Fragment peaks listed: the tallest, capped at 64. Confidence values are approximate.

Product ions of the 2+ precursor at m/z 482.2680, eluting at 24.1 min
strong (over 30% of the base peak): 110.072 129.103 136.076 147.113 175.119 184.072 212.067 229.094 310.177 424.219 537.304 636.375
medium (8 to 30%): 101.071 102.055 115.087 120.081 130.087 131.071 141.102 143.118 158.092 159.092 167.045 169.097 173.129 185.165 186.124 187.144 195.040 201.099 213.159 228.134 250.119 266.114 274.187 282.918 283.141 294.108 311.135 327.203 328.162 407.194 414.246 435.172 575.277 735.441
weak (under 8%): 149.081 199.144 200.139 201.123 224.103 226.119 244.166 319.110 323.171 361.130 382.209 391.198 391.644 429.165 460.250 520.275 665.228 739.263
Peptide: NNVVINYK
Assignment confidence: very high
Modifications: none
Chemical formula: C43H70N12O13
Explained intensity: 49%
Bond coverage: 6 of 7
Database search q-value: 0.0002
Species: Homo sapiens
Ions assigned: {"129.103": "y1-H2O", "229.094": "b2", "537.304": "y4", "424.219": "y3", "136.076": "Imm-Y", "147.113": "y1", "636.375": "y5", "310.177": "y2", "212.067": "b2-NH3", "130.087": "y1-NH3", "327.203": "int. VIN", "328.162": "b3", "407.194": "y3-NH3", "311.135": "b3-NH3", "201.099": "a2", "735.441": "y6", "391.198": "int. INY", "520.275": "y4-NH3"}

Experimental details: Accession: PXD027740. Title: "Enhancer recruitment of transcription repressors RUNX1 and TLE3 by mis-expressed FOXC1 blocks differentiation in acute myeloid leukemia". The sample was taken from Homo sapiens. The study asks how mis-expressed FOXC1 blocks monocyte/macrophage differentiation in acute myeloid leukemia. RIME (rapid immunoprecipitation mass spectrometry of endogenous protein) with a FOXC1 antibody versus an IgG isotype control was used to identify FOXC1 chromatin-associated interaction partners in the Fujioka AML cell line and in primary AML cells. Protein digestion was performed with trypsin. Instrument = Q Exactive; fragmentation = HCD.